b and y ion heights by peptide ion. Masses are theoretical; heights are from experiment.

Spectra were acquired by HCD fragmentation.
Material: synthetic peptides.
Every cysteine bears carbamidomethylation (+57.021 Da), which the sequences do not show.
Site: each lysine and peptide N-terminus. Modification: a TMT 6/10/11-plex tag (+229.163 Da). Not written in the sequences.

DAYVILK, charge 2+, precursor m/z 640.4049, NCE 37
  376.276 100.00 <y1+>
  345.197 97.02 <b1+>
  579.298 87.01 <b3+>
  678.366 81.01 <b4+>
  489.360 68.02 <y2+>
  416.234 60.99 <b2+>
  602.444 52.00 <y3+>
  791.450 38.99 <b5+>
  701.512 29.00 <y4+>
  468.310 18.01 <y6++>
  935.613 17.00 <y6+>

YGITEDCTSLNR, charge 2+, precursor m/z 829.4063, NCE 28
  750.356 100.00 <y6+>
  908.456 79.00 <b6+>
  393.234 40.99 <b1+>
  563.339 38.99 <b3+>
  1265.579 31.01 <y11+>
  175.119 28.00 <y1+>
  1095.474 26.00 <y9+>
  793.429 21.00 <b5+>
  450.255 18.01 <b2+>
  865.383 15.00 <y7+>
  1256.567 14.00 <b9+>
  994.426 10.00 <y8+>
  1483.694 10.00 <b11+>
  664.387 9.00 <b4+>
  1369.651 8.00 <b10+>
  489.278 7.00 <y4+>
  1169.535 7.00 <b8+>
  1068.487 6.00 <b7+>
  1208.558 5.00 <y10+>
  289.162 4.00 <y2+>
  402.246 3.00 <y3+>

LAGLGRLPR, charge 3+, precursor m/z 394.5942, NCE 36
  471.313 100.00 <b3+>
  175.119 52.98 <y1+>
  272.172 42.99 <y2+>
  399.263 42.99 <b6++>
  343.254 35.01 <b1+>
  385.256 34.01 <y3+>
  414.291 30.00 <b2+>
  420.264 29.00 <y8++>
  584.397 10.00 <b4+>
  384.746 7.00 <y7++>
  455.805 7.00 <b7++>
  641.418 7.00 <b5+>
  504.332 6.00 <b8++>
  299.693 5.00 <y5++>
  839.521 5.00 <y8+>
  271.182 4.00 <y4++>
  797.519 4.00 <b6+>
  193.132 3.00 <y3++>
  356.235 3.00 <y6++>
  598.378 3.00 <y5+>
  768.484 3.00 <y7+>
  136.589 2.00 <y2++>

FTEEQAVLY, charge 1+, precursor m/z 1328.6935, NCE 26
  1034.536 100.00 <b7+>
  1147.620 72.02 <b8+>
  935.467 56.98 <b6+>
  864.430 26.00 <b5+>
  736.371 16.00 <b4+>
  607.329 8.00 <b3+>
  377.239 3.00 <b1+>
  478.286 3.00 <b2+>

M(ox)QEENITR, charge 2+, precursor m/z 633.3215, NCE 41
  175.119 100.00 <y1+>
  503.294 42.99 <y4+>
  889.437 37.01 <y7+>
  632.336 29.00 <y5+>
  877.392 18.99 <b5+>
  276.167 18.01 <y2+>
  761.379 18.01 <y6+>
  389.251 7.00 <y3+>
  505.264 7.00 <b2+>
  377.206 6.00 <b1+>
  634.307 6.00 <b3+>

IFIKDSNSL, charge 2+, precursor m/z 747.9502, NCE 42
  343.254 100.00 <b1+>
  490.323 79.00 <b2+>
  538.349 38.99 <b5++>
  603.407 30.00 <b3+>
  892.494 15.00 <y6+>
  1152.646 13.00 <y8+>
  480.836 9.00 <b4++>
  638.887 8.00 <b7++>
  1005.578 8.00 <y7+>
  581.865 6.00 <b6++>
  219.134 4.00 <y2+>
  682.403 3.00 <b8++>
  132.102 2.00 <y1+>

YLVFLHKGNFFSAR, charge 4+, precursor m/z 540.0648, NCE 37
  605.386 100.00 <b3+>
  752.454 85.69 <b4+>
  578.327 78.56 <y8++>
  646.857 74.27 <y9++>
  506.318 61.43 <b2+>
  798.389 45.70 <y7+>
  865.539 41.43 <b5+>
  393.234 27.15 <b1+>
  431.574 25.71 <y9+++>
  175.119 24.28 <y1+>
  703.399 24.28 <y10++>
  480.257 18.57 <y4+>
  627.325 15.71 <y5+>
  510.978 14.28 <b9+++>
  776.933 14.28 <y11++>
  333.188 10.00 <y3+>
  453.957 10.00 <b7+++>
  741.368 7.14 <y6+>
  472.964 5.71 <b8+++>
  501.802 5.71 <b6++>
  560.001 5.71 <b10+++>
  246.156 2.86 <y2+>
  469.268 2.86 <y10+++>
  518.291 2.86 <y11+++>
  765.964 2.86 <b9++>
  826.467 2.86 <y12++>
  638.034 1.43 <b12+++>
  883.009 1.43 <y13++>